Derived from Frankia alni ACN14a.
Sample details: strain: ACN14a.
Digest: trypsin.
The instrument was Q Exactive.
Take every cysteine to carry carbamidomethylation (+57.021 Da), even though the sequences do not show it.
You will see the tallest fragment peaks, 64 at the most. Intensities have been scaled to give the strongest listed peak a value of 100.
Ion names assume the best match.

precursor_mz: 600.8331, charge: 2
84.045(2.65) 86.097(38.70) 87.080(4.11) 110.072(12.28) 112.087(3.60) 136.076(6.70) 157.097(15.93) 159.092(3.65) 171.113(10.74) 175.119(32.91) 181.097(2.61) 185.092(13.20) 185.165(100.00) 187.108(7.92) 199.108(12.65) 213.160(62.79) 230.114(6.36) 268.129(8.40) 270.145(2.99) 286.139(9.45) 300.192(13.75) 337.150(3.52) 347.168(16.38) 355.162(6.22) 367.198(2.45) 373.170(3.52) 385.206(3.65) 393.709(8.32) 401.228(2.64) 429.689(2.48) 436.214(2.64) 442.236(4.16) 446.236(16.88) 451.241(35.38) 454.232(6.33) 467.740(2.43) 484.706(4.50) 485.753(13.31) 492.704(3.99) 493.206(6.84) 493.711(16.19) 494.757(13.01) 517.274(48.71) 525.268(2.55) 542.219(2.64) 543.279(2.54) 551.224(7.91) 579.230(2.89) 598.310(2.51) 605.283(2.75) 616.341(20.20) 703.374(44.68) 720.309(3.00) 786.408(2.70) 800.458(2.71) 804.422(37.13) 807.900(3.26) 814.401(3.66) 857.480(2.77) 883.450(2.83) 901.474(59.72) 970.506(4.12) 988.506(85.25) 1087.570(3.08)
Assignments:
m/z 86.097: imm L/I
m/z 112.087: imm R-NH3
m/z 157.097: int VG
m/z 171.113: int VA
m/z 175.119: y1
m/z 181.097: int PT-H2O
m/z 185.092: int SP
m/z 185.165: a2
m/z 187.108: int VS
m/z 199.108: int PT
m/z 213.160: b2
m/z 268.129: int SPT-H2O
m/z 286.139: int SPT
m/z 300.192: b3
m/z 347.168: y3
m/z 373.170: int SPTS
m/z 385.206: int VSPT
m/z 393.709: y8-H2O(2+)
m/z 442.236: y9-H2O(2+)
m/z 446.236: y4
m/z 451.241: y9(2+)
m/z 485.753: y10-H2O(2+)
m/z 494.757: y10(2+)
m/z 517.274: y5
m/z 616.341: y6
m/z 703.374: y7
m/z 786.408: y8-H2O
m/z 804.422: y8
m/z 901.474: y9
m/z 988.506: y10
m/z 1087.570: y11
Proposed sequence: LVSPTSVAVGDR
Probability correct: 99%
Elemental formula: C51H89N15O18
Theoretical neutral mass: 1199.6510 Da
Precursor mass error: +0.5 ppm
Intensity explained: 84%
Bond coverage: 10 of 11
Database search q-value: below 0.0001
Protein: Dihydrolipoyl dehydrogenase (lpdA, Q0RFF4)
Residues: 120-131
Order taken from the database: G10-D11